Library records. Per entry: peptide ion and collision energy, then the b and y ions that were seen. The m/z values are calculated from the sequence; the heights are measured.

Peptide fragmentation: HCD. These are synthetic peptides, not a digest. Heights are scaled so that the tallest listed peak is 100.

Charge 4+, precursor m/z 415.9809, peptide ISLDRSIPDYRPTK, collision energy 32
147.113	14	y1
201.123	14	b2
248.160	4	y2
332.692	100	y5++
345.213	10	y3
411.563	1	y10+++
438.732	39	y7++
487.600	3	y12+++
501.314	6	y4
516.611	11	y13+++
585.336	8	b5
616.841	3	y10++
664.378	51	y5
672.367	39	b6
674.354	17	y11++
730.896	4	y12++
779.405	28	y6
785.452	4	b7
876.457	39	y7

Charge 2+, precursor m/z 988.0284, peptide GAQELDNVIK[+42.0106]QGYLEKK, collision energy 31
129.066	7	b2
147.113	6	y1
257.124	37	b3
275.208	33	y2
386.167	41	b4
404.250	17	y3
499.251	21	b5
517.334	23	y4
614.278	6	b6
680.398	10	y5
737.419	48	y6
827.389	33	b8
859.970	9	y14++
865.478	36	y7
1035.583	93	y8
1148.667	100	y9
1247.736	32	y10
1361.779	39	y11
1476.806	48	y12
1589.890	28	y13
1718.932	6	y14

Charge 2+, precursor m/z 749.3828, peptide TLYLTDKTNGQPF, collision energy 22
215.139	8	b2
263.139	100	y2
378.202	12	b3
491.286	4	b4
642.317	4	y11++
906.432	8	y8
1007.479	12	y9
1120.563	8	y10
1235.627	42	b11
1283.627	8	y11

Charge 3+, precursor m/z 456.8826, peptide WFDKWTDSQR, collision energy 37
175.119	38	y1
303.178	10	y2
390.210	98	y3
460.733	7	y7++
505.237	54	y4
518.246	4	y8++
577.277	7	b4
591.781	2	y9++
606.284	100	y5
792.363	79	y6
920.458	7	y7
1035.485	4	y8

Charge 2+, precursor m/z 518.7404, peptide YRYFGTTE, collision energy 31
148.060	100	y1
249.108	89	y2
320.172	12	b2
344.166	2	b5++
350.156	2	y3
394.690	3	b6++
407.177	1	y4
445.214	1	b7++
483.235	8	b3
630.303	22	b4
687.325	36	b5
788.373	58	b6
873.410	2	y7
889.420	33	b7

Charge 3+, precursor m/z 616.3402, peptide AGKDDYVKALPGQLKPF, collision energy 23
129.066	2	b2
166.086	4	y1
257.161	4	b3
263.139	69	y2
372.188	5	b4
391.234	5	y3
393.729	44	y7++
439.224	6	b8++
450.271	5	y8++
474.743	27	b9++
487.215	6	b5
504.318	2	y4
531.285	100	b10++
549.837	4	y10++
579.811	4	b11++
599.371	3	y11++
608.322	2	b12++
632.377	1	y5
650.278	6	b6
672.351	10	b13++
680.903	7	y12++
689.398	6	y6
728.893	26	b14++
738.417	6	y13++
749.346	20	b7
786.451	79	y7
792.941	46	b15++
795.930	18	y14++
877.441	6	b8
899.535	5	y8
948.479	4	b9
970.572	6	y9
1061.563	18	b10

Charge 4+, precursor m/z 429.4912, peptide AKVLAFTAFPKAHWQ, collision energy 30
147.076	33	y1
200.139	21	b2
299.208	18	b3
333.156	34	y2
383.703	67	y6++
412.292	40	b4
457.238	43	y7++
470.215	11	y3
483.329	48	b5
492.756	19	y8++
541.252	14	y4
543.280	59	y9++
587.853	7	b11++
616.814	15	y10++
630.397	9	b6
652.333	5	y11++
669.347	5	y5
766.399	100	y6
913.468	18	y7
984.505	7	y8

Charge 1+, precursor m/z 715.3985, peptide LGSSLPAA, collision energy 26
258.145	100	y3
345.177	14	b4
371.229	9	y4
458.261	22	y5
555.314	8	b6
626.351	7	b7

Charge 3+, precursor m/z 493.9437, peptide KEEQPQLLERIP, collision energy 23
116.071	49	y1
229.155	3	y2
258.145	1	b2
306.653	8	b5++
314.195	24	y5++
370.682	48	b6++
370.737	7	y6++
385.256	9	y3
387.187	3	b3
427.224	23	b7++
483.293	24	y8++
514.298	73	y4
515.246	40	b4
612.299	7	b5
626.338	12	b10++
627.382	100	y5
682.880	38	b11++
740.357	32	b6
740.466	55	y6
853.441	21	b7
868.525	2	y7

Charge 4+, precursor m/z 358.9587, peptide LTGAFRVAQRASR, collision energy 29
175.119	3	y1
215.139	2	b2
333.188	2	y3
387.892	2	y10+++
394.230	2	y7++
406.899	46	y11+++
440.581	100	y12+++

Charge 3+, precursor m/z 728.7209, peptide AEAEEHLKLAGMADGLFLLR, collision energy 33
175.119	28	y1
201.087	86	b2
272.124	23	b3
288.203	10	y2
401.167	7	b4
401.287	18	y3
454.727	2	b8++
511.269	7	b9++
530.209	2	b5
546.788	6	b10++
548.355	53	y4
582.316	2	y11++
640.819	3	b12++
661.440	15	y5
667.268	21	b6
676.337	3	b13++
702.905	8	y13++
718.461	100	y6
733.851	7	b14++
759.447	3	y14++
762.362	3	b15++
780.352	25	b7
818.904	2	b16++
827.977	11	y15++
833.488	89	y7
892.498	19	y16++
904.525	88	y8
908.447	14	b8
957.019	7	y17++
992.538	26	y18++
1021.531	12	b9
1035.566	16	y9
1092.587	69	y10
1163.624	43	y11
1276.708	20	y12
1404.803	12	y13
1517.887	2	y14

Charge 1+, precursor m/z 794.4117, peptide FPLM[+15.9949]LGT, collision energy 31
120.066	6	y1
245.128	24	b2
358.213	14	b3
437.206	29	y4
505.248	100	b4
550.291	10	y5
618.332	81	b5
647.343	46	y6
675.353	37	b6